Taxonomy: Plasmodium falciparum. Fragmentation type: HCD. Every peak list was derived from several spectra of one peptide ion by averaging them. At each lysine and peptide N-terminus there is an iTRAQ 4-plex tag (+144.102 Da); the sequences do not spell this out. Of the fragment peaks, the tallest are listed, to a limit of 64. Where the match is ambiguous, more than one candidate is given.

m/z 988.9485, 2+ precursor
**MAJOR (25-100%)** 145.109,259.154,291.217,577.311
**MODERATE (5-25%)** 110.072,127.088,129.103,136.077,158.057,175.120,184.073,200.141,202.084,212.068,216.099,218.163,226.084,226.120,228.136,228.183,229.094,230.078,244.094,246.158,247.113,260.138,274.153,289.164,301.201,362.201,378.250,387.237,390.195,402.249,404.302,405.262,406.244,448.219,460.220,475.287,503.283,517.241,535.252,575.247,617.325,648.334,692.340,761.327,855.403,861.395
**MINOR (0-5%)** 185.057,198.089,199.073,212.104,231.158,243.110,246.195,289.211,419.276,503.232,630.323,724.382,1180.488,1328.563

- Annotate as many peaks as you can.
  m/z 291.22: y1 +K
m/z 406.24: y2 +D
m/z 577.31: y4 +GN
m/z 692.34: y5 +D
m/z 855.40: y6 +Y
m/z 259.15: b1 +N
m/z 390.20: b2 +M
m/z 503.28: b3 +L
m/z 617.33: b4 +N
m/z 861.40: b6 +ED
m/z 231.16: a1
m/z 362.20: a2
m/z 475.29: a3
m/z 136.08: Y immonium
m/z 145.11: whole tag

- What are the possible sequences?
  1) NMLNEDFNYDGNDK, 99%

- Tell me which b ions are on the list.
  b1, b2, b3, b4 and b6.

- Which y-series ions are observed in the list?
  y1, y2, y4, y5 and y6.